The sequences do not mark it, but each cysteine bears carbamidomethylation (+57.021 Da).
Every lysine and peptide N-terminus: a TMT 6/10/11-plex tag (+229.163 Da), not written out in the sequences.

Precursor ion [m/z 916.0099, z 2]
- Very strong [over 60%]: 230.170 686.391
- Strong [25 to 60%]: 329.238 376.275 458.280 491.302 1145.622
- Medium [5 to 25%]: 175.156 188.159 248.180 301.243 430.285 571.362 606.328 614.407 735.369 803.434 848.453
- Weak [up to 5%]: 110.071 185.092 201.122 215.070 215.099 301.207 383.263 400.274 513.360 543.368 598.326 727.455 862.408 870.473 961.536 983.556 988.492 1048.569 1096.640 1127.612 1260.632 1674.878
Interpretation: VEIDPSLLEDDK
Confidence in the match: 99%
Modifications: only the fixed ones
Monoisotopic mass: 1830.0028 Da
Mass error: +1.3 ppm
Bonds covered: 11 of 11
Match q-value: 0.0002
Precursor neutral mass: 1830.005 Da
Fragment assignments:
- y1, 376.275
- y2, 491.302
- y3, 606.328
- y4, 735.369
- y5, 848.453
- y6, 961.536
- y7, 1048.569
- y8, 1145.622
- b1, 329.238
- b2, 458.280
- b3, 571.362
- b4, 686.391
- b6, 870.473
- b7, 983.556
- b8, 1096.640
- y8-H2O, 1127.612
- a1, 301.243
- a2, 430.285
- a3, 543.368
- int. PS, 185.092
- int. SL, 201.122
- whole tag, 230.170

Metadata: Protein digestion was performed with trypsin.